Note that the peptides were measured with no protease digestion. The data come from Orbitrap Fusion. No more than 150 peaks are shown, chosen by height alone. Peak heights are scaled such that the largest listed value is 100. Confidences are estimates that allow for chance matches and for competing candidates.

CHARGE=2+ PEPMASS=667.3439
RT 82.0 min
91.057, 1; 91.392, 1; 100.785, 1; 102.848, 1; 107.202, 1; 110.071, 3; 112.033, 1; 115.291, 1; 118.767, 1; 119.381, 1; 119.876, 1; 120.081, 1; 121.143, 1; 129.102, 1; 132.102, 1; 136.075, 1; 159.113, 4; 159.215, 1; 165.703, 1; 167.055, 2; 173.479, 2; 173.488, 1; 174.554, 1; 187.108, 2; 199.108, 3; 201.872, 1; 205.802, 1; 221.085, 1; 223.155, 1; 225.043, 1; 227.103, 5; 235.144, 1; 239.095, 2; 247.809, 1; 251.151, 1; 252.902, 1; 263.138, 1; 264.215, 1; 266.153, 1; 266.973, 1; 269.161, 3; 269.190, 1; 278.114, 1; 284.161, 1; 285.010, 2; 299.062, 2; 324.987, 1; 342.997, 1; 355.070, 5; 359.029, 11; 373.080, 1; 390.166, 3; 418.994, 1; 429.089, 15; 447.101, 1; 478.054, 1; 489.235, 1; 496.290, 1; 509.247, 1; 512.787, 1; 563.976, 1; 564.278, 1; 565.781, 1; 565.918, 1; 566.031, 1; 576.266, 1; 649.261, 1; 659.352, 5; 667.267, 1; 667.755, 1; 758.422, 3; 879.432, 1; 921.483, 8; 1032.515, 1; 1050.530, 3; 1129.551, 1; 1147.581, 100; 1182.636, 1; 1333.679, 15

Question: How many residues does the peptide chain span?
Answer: 11 residues.

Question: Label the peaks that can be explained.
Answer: 132.102 = y1, 269.161 = y2, 496.290 = y4, 659.352 = y5, 758.422 = y6, 921.483 = y7, 1050.530 = y8, 1147.581 = y9, 187.108 = b2, 284.161 = b3, 576.266 = b5, 251.151 = y2-H2O, 1032.515 = y8-H2O, 565.781 = y9-NH3^2, 266.153 = b3-H2O, 159.113 = a2, 1333.679 = precursor, 199.108 = PE-CO internal, 227.103 = PE internal, 235.144 = YV-CO internal, 263.138 = YV internal, 278.114 = YN internal, 390.166 = PEY internal, 489.235 = VPEY internal, 110.071 = imm. H, 136.075 = imm. Y

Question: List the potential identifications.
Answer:
#1 SVPEYVYNLHL (99%)

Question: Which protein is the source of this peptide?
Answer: Plakophilin-2 (PKP2, Q99959), residues 82 to 92.

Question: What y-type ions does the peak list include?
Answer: y1, y2, y4, y5, y6, y7, y8 and y9.